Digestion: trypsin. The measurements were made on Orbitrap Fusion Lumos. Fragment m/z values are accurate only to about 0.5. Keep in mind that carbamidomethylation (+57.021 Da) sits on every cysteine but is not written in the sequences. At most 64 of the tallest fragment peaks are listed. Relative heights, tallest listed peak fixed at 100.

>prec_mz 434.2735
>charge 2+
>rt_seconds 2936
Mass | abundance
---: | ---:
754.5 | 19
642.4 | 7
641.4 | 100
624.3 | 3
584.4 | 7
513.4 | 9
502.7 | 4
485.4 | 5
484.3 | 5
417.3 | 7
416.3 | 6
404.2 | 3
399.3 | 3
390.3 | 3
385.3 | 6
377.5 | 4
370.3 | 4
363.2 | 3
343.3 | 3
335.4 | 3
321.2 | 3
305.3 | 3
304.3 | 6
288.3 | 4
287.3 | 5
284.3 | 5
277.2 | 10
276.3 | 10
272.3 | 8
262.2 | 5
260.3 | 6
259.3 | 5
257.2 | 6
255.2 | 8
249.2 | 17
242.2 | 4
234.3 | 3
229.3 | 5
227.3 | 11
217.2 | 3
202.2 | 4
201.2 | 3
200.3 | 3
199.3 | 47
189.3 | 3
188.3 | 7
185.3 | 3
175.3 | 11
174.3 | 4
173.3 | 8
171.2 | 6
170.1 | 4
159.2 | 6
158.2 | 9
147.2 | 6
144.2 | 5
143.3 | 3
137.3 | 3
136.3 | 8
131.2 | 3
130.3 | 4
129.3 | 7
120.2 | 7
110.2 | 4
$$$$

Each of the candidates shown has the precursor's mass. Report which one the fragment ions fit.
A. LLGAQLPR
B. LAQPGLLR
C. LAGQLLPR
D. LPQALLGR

A, namely LLGAQLPR. Per candidate, the matched b and y ions number 12 for A, 6 for B, 9 for C and 4 for D.

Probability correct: 0.99
Labelled peaks:
ion	m/z
y1-NH3	158.2
y1	175.3
a2	199.3
b2	227.3
y2-NH3	255.2
y2	272.3
b3	284.3
y3	385.3
y4	513.4
y5	584.4
y6	641.4
y6 13C	642.4
y7	754.5